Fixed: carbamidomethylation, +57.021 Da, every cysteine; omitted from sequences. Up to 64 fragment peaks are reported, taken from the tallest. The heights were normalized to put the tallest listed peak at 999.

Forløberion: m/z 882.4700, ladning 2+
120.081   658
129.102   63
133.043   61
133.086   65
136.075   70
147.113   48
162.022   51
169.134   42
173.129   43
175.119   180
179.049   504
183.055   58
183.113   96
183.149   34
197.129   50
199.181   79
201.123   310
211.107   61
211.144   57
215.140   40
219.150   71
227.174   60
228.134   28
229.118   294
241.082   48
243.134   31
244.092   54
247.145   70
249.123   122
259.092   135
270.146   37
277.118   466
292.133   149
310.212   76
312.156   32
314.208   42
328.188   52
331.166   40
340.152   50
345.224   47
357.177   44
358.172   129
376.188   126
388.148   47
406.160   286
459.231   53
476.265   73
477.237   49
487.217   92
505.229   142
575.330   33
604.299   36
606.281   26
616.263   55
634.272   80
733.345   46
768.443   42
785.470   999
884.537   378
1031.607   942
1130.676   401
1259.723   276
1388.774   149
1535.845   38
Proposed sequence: EVFEEVFVPLVMGIR
Estimated confidence: high
Could also be: -
Molecular formula: C83H130N18O22S | Mass error: -4.2 ppm | Intensity explained: 77% | Backbone bonds with an ion: 11 of 14 | Neutral mass: 1762.925 Da | Residues whose order the peaks leave open: E1-V2, P9-L10, G13-I14
Explained peaks: 120.081 [imm. F] | 169.134 [internal VP-CO] | 175.119 [y1] | 183.149 [internal PL-CO] | 197.129 [internal VP] | 201.123 [a2] | 211.107 [b2-H2O] | 211.144 [internal PL] | 219.150 [internal VF-CO] | 229.118 [b2] | 241.082 [internal EE-H2O] | 247.145 [internal VF] | 249.123 [internal FE-CO] | 259.092 [internal EE] | 277.118 [internal FE] | 310.212 [internal VPL] | 345.224 [y3] | 358.172 [b3-H2O] | 376.188 [b3] | 388.148 [internal FEE-H2O] | 406.160 [internal FEE] | 476.265 [y4] | 477.237 [a4] | 487.217 [b4-H2O] | 505.229 [b4] | 575.330 [y5] | 606.281 [a5] | 616.263 [b5-H2O] | 634.272 [b5] | 733.345 [b6] | 768.443 [y7-NH3] | 785.470 [y7] | 884.537 [y8] | 1031.607 [y9] | 1130.676 [y10] | 1259.723 [y11]

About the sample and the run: The study's record names Spodoptera frugiperda and Trichoplusia ni. Sample details: strain: Sf21; material: cells; extract: tryptic peptides, high pH reversed-phase prefractionated; method: MaxQuant Andromeda peak list, HCD FTMS. The digestion used trypsin. The peak lists were processed by MaxQuant, which moves fragments of known charge to their 1+ m/z.